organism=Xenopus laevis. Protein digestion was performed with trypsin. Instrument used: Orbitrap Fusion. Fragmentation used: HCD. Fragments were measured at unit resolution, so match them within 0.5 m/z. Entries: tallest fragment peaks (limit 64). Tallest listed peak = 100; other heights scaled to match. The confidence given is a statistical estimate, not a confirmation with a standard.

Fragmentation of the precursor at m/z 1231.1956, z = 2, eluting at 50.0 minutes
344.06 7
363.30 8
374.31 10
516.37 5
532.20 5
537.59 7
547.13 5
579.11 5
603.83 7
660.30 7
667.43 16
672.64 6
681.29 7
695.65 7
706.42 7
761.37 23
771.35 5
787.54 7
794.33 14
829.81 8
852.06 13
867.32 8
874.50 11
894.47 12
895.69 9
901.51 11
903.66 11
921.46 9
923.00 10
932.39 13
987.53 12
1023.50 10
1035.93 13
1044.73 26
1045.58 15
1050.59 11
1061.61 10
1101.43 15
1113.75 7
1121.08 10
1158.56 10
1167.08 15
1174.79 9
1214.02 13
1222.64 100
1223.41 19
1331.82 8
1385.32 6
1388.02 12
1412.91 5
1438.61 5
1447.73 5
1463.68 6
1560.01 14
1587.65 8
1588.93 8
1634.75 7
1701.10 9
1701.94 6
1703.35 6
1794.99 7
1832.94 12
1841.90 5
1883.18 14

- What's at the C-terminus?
  Lysine, symbol K.

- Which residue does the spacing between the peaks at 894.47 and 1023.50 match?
  gap=129.03; residue=glutamate (E); residue mass=129.04

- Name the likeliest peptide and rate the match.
  LGQRVIQVENSHIILTGASALNK
Reliability: very strong, 99%

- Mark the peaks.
  y3 = 374.31, y5 = 532.20, y7 = 660.30, b6 = 667.43, b12 2+ = 681.29, y8 = 761.37, b14 2+ = 794.33, y9 = 874.50, b8 = 894.47, b16 2+ = 901.51, y10 = 987.53, b9 = 1023.50, b20 2+ = 1044.73, y22 2+ = 1174.79, parent-H2O 2+ = 1222.64, y17 = 1794.99, b17-NH3 = 1841.90

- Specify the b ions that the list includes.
  b6, b8, b9, b12, b14, b16 and b20.

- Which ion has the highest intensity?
  The ion observed at m/z 1222.64 is parent-H2O 2+. It represents the whole peptide after loss of water.

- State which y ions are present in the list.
  y3, y5, y7, y8, y9, y10, y17 and y22.

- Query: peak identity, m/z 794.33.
  m/z 794.33 corresponds to b14 2+, i.e. the first 14 residues (LGQRVIQVENSHII), charge 2+.